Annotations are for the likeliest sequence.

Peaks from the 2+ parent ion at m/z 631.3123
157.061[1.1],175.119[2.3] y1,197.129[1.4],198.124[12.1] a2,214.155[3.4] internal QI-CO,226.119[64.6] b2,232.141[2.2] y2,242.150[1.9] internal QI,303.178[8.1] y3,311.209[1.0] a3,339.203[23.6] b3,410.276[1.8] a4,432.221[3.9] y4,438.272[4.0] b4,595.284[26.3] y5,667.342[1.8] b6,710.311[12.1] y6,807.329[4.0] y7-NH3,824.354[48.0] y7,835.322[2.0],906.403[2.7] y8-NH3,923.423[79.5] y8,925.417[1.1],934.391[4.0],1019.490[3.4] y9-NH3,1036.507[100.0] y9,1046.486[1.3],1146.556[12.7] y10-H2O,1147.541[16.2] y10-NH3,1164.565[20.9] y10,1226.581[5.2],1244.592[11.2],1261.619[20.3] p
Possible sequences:
1) PQIVNDYEAGR, high
Modified residues: none
Molecular formula: C54H84N16O19
Precursor neutral mass: 1260.610 Da

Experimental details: The study's record names Spodoptera frugiperda and Trichoplusia ni. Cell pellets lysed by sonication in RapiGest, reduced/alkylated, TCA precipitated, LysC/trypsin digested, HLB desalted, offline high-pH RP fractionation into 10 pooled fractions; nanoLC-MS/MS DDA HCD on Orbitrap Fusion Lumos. Enzymatic digestion was performed using trypsin. Peaks come from MaxQuant's processed lists, in which most multiply charged fragments are given as 1+.